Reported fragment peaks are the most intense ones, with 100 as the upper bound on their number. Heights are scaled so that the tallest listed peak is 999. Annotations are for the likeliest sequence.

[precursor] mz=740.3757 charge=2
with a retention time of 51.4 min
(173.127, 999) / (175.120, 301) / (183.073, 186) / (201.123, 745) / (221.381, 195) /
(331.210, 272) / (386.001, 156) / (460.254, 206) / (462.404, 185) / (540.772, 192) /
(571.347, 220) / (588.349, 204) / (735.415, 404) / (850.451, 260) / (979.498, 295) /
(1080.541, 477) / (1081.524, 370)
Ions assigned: 175.120 (y1 +R); 331.210 (y3 +GV); 460.254 (y4 +E); 588.349 (y5 +K); 735.415 (y6 +F); 850.451 (y7 +D); 979.498 (y8 +E); 1080.541 (y9 +T); 540.772 (y9^2); 201.123 (b2 +SL); 173.127 (a2)
Plausible peptides:
1) SLAQTEDFKEGVR (very strong, 99%)
Monoisotopic mass: 1478.7365 Da
Bond coverage: 9 of 12
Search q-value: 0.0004
Observed mass: 1478.737 Da
Order not fixed by the main ion series: S1-L2, A3-Q4, G11-V12

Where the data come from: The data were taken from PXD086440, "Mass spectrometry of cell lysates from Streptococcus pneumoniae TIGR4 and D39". Species in the dataset: Streptococcus pneumoniae TIGR4 and Streptococcus pneumoniae D39. Proteins were proteolysed with trypsin. Mass spectrometer: Q Exactive HF. Fragmentation method: HCD.